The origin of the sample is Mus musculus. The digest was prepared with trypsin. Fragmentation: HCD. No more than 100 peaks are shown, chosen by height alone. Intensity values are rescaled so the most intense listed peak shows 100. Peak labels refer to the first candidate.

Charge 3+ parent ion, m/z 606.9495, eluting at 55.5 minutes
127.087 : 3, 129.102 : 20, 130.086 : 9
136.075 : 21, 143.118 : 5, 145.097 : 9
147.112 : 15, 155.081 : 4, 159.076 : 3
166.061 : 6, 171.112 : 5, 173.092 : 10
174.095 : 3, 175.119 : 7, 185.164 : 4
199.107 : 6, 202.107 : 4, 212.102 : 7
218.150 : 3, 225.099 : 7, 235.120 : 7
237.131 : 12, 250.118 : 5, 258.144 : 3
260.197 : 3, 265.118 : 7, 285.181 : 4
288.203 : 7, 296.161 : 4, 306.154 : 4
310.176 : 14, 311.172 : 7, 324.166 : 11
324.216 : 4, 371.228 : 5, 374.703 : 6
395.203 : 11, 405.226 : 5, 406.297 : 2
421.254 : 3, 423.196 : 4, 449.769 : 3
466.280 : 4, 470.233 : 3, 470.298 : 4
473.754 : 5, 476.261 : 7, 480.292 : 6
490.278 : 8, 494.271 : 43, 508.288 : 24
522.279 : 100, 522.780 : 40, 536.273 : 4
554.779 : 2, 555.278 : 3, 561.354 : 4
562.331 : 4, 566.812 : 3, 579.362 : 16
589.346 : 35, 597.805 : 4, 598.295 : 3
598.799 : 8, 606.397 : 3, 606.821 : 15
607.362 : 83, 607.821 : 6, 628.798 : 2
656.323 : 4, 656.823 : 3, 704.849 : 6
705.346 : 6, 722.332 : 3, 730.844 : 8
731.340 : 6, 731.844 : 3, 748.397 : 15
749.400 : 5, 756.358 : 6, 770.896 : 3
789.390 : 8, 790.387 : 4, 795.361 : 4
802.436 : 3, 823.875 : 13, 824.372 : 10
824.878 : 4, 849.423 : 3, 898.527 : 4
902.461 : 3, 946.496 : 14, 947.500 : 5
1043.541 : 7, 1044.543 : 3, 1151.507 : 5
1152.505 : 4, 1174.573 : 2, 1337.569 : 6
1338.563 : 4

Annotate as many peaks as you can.
129.10 -> y1-H2O+ | 130.09 -> y1-NH3+ | 136.08 -> Y immonium | 145.10 -> a2+ | 147.11 -> y1+ | 155.08 -> b2-H2O+ | 173.09 -> b2+ | 174.10 -> b2+ isotope | 212.10 -> b3-H2O+ | 310.18 -> y2+ | 628.80 -> y10++ | 722.33 -> y12-NH3++ | 730.84 -> y12++ | 731.34 -> y12++ isotope | 731.84 -> y12++ 2nd isotope | 795.36 -> y13++ | 823.88 -> y14++ | 824.37 -> y14++ isotope | 824.88 -> y14++ 2nd isotope

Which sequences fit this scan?
* ATGEGFVEFRNDADYK - 0.99